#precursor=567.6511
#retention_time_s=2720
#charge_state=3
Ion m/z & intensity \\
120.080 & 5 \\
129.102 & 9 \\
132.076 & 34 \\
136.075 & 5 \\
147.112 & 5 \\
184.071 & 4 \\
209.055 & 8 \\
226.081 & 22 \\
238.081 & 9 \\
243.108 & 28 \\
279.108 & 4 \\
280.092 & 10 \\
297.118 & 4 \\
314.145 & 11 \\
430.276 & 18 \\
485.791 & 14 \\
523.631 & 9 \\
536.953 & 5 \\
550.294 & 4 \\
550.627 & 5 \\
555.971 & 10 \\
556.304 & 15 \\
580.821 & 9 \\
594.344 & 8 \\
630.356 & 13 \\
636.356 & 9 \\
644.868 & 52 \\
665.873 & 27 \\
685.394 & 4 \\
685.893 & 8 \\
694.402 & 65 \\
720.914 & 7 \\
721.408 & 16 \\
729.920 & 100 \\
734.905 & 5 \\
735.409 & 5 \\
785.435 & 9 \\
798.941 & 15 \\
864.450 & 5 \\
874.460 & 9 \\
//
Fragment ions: 729.920 is y(13)^2+, 694.402 is y(12)^2+, 644.868 is y(11)^2+, 243.108 is b(2), 226.081 is b(2)-NH3, 430.276 is y(7)^2+, 721.408 is y(13)-NH3^2+, 314.145 is b(3), 785.435 is y(14)-NH3^2+, 636.356 is y(11)-NH3^2+, 129.102 is y(1)-H2O, 594.344 is y(10)^2+, 685.893 is y(12)-NH3^2+, 720.914 is y(13)-H2O^2+, 147.112 is y(1), 297.118 is b(3)-NH3, 685.394 is y(12)-H2O^2+
Peptide matches:
- NQAVTNVDRTIRSVK (confidence 0.90)
Modified residues: none; Chemical formula: C70H125N25O24; Precursor error: -0.9 ppm; Matched intensity: 62%; Bonds covered: 6 of 14; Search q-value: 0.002; Neutral mass: 1699.931 Da; Order taken from the database: N1-Q2, N6-D8, R9-V14

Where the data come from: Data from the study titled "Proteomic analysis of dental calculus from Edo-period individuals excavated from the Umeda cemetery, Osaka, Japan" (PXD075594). Recorded for this sample: organism: Homo sapiens; material: dental calculus (archaeological). Digestion: trypsin. The mass spectrometer used was Q Exactive Plus, with HCD as the fragmentation method.